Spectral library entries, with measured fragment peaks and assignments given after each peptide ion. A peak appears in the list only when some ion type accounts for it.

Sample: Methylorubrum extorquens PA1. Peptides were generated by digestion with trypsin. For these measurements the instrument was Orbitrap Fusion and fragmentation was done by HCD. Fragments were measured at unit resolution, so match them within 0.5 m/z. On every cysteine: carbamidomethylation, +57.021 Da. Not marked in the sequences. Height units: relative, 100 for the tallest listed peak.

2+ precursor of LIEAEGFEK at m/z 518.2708
Mz 199.1, y 100, id a2+
Mz 809.4, y 65, id y7+
Mz 227.2, y 21, id b2+
Mz 680.5, y 19, id y6+
Mz 480.3, y 15, id y4+
Mz 791.5, y 14, id y7-H2O+
Mz 810.5, y 12, id y7+ iso1
Mz 609.5, y 11, id y5+
Mz 922.6, y 6, id y8+
Mz 258.2, y 5, id y2-H2O+
Mz 681.4, y 4, id y6+ iso1
Mz 276.2, y 3, id y2+
Mz 129.1, y 3, id y1-H2O+
Mz 147.0, y 2, id y1+
Mz 423.5, y 2, id y3+
Mz 356.3, y 2, id b3+
ID confidence: very strong, 99%

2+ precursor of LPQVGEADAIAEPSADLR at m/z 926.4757
Mz 288.2, y 100, id y2+
Mz 658.5, y 77, id y6+
Mz 858.5, y 72, id y8+
Mz 1157.7, y 50, id y11+
Mz 870.0, y 44, id y17++
Mz 1414.9, y 39, id y14+
Mz 787.5, y 37, id y7+
Mz 971.7, y 35, id y9+
Mz 339.3, y 35, id b3+
Mz 881.6, y 30, id b9+
Mz 1042.7, y 29, id y10+
Mz 1513.9, y 29, id y15+
Mz 438.3, y 28, id b4+
Mz 1415.8, y 26, id y14+ iso1
Mz 1228.8, y 26, id y12+
Mz 917.9, y 25, id p-H2O++
Mz 1065.8, y 20, id b11+
Mz 1194.8, y 19, id b12+
Mz 321.2, y 18, id b3-H2O+
Mz 1642.0, y 18, id y16+
Mz 994.7, y 17, id b10+
Mz 495.4, y 17, id b5+
Mz 624.5, y 16, id b6+
Mz 695.7, y 14, id b7+
Mz 859.5, y 13, id y8+ iso1
ID confidence: very strong, 99%